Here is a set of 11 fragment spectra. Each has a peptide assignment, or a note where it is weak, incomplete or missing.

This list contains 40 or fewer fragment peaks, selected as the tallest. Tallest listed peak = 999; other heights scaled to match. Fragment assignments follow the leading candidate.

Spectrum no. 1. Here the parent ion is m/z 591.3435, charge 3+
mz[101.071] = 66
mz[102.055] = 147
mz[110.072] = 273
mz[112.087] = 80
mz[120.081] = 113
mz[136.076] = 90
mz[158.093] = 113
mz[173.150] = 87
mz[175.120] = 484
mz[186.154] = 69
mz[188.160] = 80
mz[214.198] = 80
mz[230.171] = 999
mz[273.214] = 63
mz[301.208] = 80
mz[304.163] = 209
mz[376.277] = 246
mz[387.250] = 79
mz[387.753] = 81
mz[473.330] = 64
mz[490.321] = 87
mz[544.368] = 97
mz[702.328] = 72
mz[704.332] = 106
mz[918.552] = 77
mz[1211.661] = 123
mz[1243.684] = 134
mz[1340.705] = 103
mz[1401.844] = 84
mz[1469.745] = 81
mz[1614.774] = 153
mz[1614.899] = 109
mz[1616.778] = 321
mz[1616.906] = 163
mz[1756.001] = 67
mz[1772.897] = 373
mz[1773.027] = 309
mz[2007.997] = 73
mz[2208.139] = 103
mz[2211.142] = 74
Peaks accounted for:
m/z 175.120: y(1)
m/z 301.208: b(1)
m/z 387.250: b(3)^2+
m/z 1243.684: b(8)
m/z 158.093: y(1)-NH3
m/z 273.214: a(1)
m/z 101.071: imm. Q
m/z 112.087: imm. R-NH3
m/z 230.171: whole tag
Candidates:
#1 (+229.16)-AK(+229.16)DANNGNLQLR | probable
Mods: a TMT 6/10/11-plex tag on the N-terminus and a TMT 6/10/11-plex tag on K2
Elemental formula: C69[13C]8H132N22[15N]2O23

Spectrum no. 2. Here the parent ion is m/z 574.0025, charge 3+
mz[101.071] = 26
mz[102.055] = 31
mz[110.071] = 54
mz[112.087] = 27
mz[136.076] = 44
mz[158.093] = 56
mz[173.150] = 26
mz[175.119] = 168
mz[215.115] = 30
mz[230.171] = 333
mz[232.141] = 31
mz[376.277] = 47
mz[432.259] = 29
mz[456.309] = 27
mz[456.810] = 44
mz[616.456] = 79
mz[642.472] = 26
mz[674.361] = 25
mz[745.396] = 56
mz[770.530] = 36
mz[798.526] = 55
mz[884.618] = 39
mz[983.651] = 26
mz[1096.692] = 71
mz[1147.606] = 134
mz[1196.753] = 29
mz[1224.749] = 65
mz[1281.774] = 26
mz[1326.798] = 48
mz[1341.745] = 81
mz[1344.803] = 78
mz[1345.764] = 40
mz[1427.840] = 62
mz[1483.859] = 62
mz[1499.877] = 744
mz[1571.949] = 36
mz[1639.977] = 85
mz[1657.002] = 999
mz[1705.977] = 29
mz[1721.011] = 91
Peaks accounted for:
m/z 175.119: y(1)
m/z 232.141: y(2)
m/z 432.259: y(4)
m/z 674.361: y(6)
m/z 745.396: y(7)
m/z 158.093: y(1)-NH3
m/z 215.115: y(2)-NH3
m/z 798.526: b(3)-CH4SO
m/z 1096.692: b(6)-CH4SO
m/z 1224.749: b(7)-CH4SO
m/z 101.071: imm. Q
m/z 112.087: imm. R-NH3
m/z 230.171: whole tag
Candidates:
#1 (+229.16)-M(+15.99)K(+229.16)QLANQTVGR | probable
Mods: a TMT 6/10/11-plex tag on the N-terminus, oxidation on M1 and a TMT 6/10/11-plex tag on K2
Elemental formula: C67[13C]8H132N20[15N]2O21S

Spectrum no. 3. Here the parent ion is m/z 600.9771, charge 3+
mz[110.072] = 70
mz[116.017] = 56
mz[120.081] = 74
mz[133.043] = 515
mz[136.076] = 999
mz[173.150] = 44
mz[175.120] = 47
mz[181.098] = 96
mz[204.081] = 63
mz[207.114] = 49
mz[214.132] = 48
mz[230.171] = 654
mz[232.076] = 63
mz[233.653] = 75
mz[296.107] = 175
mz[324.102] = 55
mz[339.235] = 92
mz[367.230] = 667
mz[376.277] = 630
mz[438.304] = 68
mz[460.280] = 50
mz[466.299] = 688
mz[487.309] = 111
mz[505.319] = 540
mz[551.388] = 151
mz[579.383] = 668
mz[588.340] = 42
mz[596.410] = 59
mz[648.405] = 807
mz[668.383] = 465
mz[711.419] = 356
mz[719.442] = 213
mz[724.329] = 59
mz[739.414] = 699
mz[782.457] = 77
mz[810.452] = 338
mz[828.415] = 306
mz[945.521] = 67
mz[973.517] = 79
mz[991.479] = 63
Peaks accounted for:
m/z 376.277: y(1)
m/z 505.319: y(2)
m/z 668.383: y(3)
m/z 828.415: y(4)
m/z 991.479: y(5)
m/z 367.230: b(1)
m/z 466.299: b(2)
m/z 233.653: b(2)^2+
m/z 579.383: b(3)
m/z 739.414: b(4)
m/z 810.452: b(5)
m/z 973.517: b(6)
m/z 487.309: y(2)-H2O
m/z 339.235: a(1)
m/z 438.304: a(2)
m/z 551.388: a(3)
m/z 711.419: a(4)
m/z 782.457: a(5)
m/z 945.521: a(6)
m/z 204.081: internal-C(+57.02)A-CO
m/z 232.076: internal-C(+57.02)A
m/z 296.107: internal-YC(+57.02)-CO
m/z 324.102: internal-YC(+57.02)
m/z 110.072: imm. H
m/z 133.043: imm. C(cam)
m/z 136.076: imm. Y
m/z 230.171: whole tag
Candidates:
#1 (+229.16)-HVLC(+57.02)AYC(+57.02)YEK(+229.16) | secure
Mods: a TMT 6/10/11-plex tag on the N-terminus, carbamidomethylation on C4, carbamidomethylation on C7 and a TMT 6/10/11-plex tag on K10
Elemental formula: C75[13C]8H127N17[15N]2O21S2

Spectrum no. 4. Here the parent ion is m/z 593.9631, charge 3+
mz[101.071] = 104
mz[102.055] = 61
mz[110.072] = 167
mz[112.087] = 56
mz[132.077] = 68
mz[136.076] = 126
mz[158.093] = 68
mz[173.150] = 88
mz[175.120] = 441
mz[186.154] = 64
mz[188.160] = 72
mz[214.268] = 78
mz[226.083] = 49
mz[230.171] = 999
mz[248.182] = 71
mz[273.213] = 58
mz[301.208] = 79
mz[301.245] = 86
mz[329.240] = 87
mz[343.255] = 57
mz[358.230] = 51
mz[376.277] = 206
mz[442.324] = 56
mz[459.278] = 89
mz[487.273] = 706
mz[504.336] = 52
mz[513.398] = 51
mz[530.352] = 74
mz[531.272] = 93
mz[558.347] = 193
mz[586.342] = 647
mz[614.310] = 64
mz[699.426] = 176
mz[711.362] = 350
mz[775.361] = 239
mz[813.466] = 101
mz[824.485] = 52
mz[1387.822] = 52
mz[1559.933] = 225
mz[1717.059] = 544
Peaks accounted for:
m/z 175.120: y(1)
m/z 301.208: b(1)
m/z 358.230: b(2)
m/z 487.273: b(3)
m/z 586.342: b(4)
m/z 699.426: b(5)
m/z 813.466: b(6)
m/z 158.093: y(1)-NH3
m/z 531.272: y(5)-CH4SO
m/z 775.361: y(7)-CH4SO
m/z 273.213: a(1)
m/z 459.278: a(3)
m/z 558.347: a(4)
m/z 101.071: imm. Q
m/z 102.055: imm. E
m/z 112.087: imm. R-NH3
m/z 230.171: whole tag
Candidates:
#1 (+229.16)-AGEVINQPM(+15.99)MM(+15.99)AAR | outside chance
#2 (+229.16)-AGEVINQPMM(+15.99)M(+15.99)AAR | outside chance
#3 (+229.16)-AGEVINQPM(+15.99)M(+15.99)MAAR | outside chance

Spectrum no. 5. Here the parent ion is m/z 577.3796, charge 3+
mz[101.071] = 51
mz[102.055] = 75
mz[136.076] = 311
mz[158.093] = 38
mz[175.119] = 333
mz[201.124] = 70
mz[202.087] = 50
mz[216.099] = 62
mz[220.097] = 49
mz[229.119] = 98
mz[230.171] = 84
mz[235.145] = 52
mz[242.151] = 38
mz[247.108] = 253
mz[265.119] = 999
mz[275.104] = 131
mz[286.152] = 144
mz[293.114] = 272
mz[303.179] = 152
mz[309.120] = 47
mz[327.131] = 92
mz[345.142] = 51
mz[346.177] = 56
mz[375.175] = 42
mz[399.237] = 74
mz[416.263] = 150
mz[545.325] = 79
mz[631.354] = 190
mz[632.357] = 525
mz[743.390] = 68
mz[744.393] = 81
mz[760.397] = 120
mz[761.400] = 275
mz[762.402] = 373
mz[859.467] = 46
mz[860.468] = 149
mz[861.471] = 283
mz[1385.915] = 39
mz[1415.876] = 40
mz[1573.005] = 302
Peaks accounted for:
m/z 175.119: y(1)
m/z 1385.915: b(6)
m/z 158.093: y(1)-NH3
m/z 101.071: imm. Q
m/z 102.055: imm. E
m/z 230.171: whole tag
Candidates:
#1 (+229.16)-K(+229.16)K(+229.16)QEALVAR | favoured
#2 (+229.16)-LK(+229.16)EK(+229.16)QIQR | outside chance

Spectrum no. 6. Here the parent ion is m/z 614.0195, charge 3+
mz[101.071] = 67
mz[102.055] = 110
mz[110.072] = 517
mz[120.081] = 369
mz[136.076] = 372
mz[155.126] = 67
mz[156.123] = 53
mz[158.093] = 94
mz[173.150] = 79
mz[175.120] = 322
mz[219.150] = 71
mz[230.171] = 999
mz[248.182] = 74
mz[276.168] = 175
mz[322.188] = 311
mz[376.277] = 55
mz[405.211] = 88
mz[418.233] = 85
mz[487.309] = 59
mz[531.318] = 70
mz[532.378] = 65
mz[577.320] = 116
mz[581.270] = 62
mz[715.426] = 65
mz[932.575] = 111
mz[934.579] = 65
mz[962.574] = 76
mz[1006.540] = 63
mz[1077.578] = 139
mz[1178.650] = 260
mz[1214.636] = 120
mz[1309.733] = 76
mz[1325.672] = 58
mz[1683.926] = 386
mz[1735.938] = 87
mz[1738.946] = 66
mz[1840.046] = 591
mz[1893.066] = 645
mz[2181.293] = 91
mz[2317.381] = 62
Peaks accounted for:
m/z 175.120: y(1)
m/z 932.575: y(6)
m/z 1309.733: y(9)
m/z 418.233: b(2)
m/z 531.318: b(3)
m/z 158.093: y(1)-NH3
m/z 715.426: y(4)-NH3
m/z 1840.046: precursor
m/z 102.055: imm. E
m/z 120.081: imm. F
m/z 230.171: whole tag
Candidates:
#1 (+229.16)-GMITFESIEK(+229.16)AR | probable
Mods: a TMT 6/10/11-plex tag on the N-terminus and a TMT 6/10/11-plex tag on K10
Elemental formula: C76[13C]8H140N18[15N]2O23S

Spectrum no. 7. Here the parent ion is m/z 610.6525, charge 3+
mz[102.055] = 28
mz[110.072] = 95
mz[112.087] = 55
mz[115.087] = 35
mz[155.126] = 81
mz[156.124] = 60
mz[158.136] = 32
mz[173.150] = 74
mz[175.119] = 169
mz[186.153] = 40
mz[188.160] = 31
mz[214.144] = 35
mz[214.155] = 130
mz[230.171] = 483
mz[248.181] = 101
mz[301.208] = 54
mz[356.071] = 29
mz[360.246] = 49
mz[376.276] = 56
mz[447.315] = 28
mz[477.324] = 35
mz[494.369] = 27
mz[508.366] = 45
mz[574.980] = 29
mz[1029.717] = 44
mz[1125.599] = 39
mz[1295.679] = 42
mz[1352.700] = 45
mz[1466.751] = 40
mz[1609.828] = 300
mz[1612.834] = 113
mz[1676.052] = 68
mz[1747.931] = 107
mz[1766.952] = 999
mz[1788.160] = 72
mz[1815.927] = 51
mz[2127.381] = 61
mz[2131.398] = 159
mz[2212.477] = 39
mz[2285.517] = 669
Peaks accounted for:
m/z 175.119: y(1)
m/z 1295.679: y(11)
m/z 301.208: b(1)
m/z 1352.700: b(10)
m/z 360.246: a(2)
m/z 102.055: imm. E
m/z 112.087: imm. R-NH3
m/z 230.171: whole tag
Candidates:
#1 (+229.16)-ASM(+15.99)AGASSSK(+229.16)ESSR | probable
Mods: a TMT 6/10/11-plex tag on the N-terminus, oxidation on M3 and a TMT 6/10/11-plex tag on K10
Elemental formula: C67[13C]8H130N20[15N]2O28S

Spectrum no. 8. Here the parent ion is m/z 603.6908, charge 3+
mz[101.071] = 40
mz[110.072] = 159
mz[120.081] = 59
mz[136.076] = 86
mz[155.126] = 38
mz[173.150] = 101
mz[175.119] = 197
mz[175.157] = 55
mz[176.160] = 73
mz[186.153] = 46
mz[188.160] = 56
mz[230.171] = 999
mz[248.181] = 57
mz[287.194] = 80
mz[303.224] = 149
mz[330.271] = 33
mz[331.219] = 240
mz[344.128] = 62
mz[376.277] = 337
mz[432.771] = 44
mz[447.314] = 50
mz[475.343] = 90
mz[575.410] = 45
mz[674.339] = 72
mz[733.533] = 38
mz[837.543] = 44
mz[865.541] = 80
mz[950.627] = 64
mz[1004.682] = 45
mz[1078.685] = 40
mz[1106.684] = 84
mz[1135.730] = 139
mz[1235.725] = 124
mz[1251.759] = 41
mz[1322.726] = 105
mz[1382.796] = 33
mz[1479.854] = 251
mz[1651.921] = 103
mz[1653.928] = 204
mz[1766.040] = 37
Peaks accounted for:
m/z 376.277: y(1)
m/z 733.533: y(2)
m/z 1004.682: y(5)
m/z 1135.730: y(6)
m/z 331.219: b(1)
m/z 674.339: b(4)
m/z 303.224: a(1)
m/z 344.128: internal-PMD
m/z 230.171: whole tag
Candidates:
#1 (+229.16)-TPMDMGTIK(+229.16)K(+229.16) | secure
Mods: a TMT 6/10/11-plex tag on the N-terminus, a TMT 6/10/11-plex tag on K9 and a TMT 6/10/11-plex tag on K10
Elemental formula: C71[13C]12H144N15[15N]3O21S2

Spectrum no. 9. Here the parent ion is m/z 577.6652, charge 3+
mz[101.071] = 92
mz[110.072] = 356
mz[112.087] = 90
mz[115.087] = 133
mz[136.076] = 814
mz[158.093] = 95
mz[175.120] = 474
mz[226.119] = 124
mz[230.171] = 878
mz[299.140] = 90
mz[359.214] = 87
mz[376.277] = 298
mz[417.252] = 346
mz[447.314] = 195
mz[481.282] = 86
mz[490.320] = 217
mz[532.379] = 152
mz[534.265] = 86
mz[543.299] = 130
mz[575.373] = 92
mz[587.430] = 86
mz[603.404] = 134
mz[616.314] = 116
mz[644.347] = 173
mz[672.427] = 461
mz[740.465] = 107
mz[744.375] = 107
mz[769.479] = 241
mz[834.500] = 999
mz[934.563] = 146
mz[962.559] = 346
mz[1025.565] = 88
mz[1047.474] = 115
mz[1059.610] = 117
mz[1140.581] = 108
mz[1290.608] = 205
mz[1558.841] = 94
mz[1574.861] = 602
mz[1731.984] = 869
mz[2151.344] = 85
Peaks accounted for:
m/z 175.120: y(1)
m/z 532.379: y(2)
m/z 359.214: b(1)
m/z 616.314: b(3)
m/z 744.375: b(4)
m/z 158.093: y(1)-NH3
m/z 101.071: imm. Q
m/z 112.087: imm. R-NH3
m/z 230.171: whole tag
Candidates:
#1 (+229.16)-EQEQLNVEK(+229.16)R | probable
Mods: a TMT 6/10/11-plex tag on the N-terminus and a TMT 6/10/11-plex tag on K9
Elemental formula: C68[13C]8H129N19[15N]2O24

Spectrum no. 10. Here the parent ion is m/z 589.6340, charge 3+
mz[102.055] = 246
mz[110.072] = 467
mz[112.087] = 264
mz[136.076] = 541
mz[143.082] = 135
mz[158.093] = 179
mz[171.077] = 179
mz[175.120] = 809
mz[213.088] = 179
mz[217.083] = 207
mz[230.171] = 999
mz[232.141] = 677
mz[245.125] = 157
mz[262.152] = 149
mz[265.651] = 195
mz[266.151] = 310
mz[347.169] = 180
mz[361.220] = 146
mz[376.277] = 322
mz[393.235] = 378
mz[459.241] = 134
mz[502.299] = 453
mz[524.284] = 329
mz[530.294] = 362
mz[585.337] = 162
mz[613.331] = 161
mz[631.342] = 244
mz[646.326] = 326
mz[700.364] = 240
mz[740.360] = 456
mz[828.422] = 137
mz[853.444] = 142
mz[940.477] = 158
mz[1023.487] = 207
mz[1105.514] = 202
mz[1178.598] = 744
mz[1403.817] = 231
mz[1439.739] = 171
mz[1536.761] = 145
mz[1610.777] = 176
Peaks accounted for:
m/z 175.120: y(1)
m/z 232.141: y(2)
m/z 347.169: y(3)
m/z 1178.598: y(11)
m/z 646.326: b(4)
m/z 158.093: y(1)-NH3
m/z 102.055: imm. E
m/z 112.087: imm. R-NH3
m/z 136.076: imm. Y
m/z 230.171: whole tag
Candidates:
#1 (+229.16)-TEEGPTLSYGRDGR | probable
Mods: a TMT 6/10/11-plex tag on the N-terminus
Elemental formula: C71[13C]4H120N21[15N]O27

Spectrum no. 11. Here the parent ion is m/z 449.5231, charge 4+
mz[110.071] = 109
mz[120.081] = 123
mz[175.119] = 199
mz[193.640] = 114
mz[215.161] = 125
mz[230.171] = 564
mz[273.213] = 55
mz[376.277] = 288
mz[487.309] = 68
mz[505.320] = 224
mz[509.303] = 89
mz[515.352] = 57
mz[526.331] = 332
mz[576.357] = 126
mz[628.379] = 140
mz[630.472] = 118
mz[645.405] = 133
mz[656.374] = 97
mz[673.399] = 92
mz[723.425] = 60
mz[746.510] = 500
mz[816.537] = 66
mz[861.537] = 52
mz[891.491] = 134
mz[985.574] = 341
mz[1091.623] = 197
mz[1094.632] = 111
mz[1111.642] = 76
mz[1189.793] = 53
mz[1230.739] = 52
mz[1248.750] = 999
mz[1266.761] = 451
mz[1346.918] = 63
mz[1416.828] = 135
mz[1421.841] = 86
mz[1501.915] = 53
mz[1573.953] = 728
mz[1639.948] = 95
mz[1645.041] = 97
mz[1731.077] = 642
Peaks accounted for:
m/z 175.119: y(1)
m/z 746.510: y(4)
m/z 861.537: y(5)
m/z 515.352: y(2)-NH3
m/z 985.574: b(5)-CH4SO
m/z 273.213: a(1)
m/z 630.472: a(2)
m/z 230.171: whole tag
Candidates:
#1 (+229.16)-AK(+229.16)M(+15.99)EDTLK(+229.16)R | probable
Mods: a TMT 6/10/11-plex tag on the N-terminus, a TMT 6/10/11-plex tag on K2, oxidation on M3 and a TMT 6/10/11-plex tag on K8
Elemental formula: C69[13C]12H142N17[15N]3O22S

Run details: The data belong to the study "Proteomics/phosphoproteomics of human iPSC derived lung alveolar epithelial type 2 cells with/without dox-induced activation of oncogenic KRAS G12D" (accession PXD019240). Derived from Homo sapiens. Human iPSC-derived alveolar epithelial type 2 cells (iAEC2s) engineered with a doxycycline-inducible oncogenic KRAS G12D cassette were used to model the earliest events of lung adenocarcinoma initiation. Dox-exposed and vehicle-exposed cells were compared by TMT-labelled deep proteomics and phosphoproteomics; all eight samples were pooled in one TMT set, so every run holds both conditions. Digest: trypsin. Measurements were performed with Q Exactive HF-X as the instrument. Fragment peaks have been charge-reduced to 1+ wherever their charge could be determined.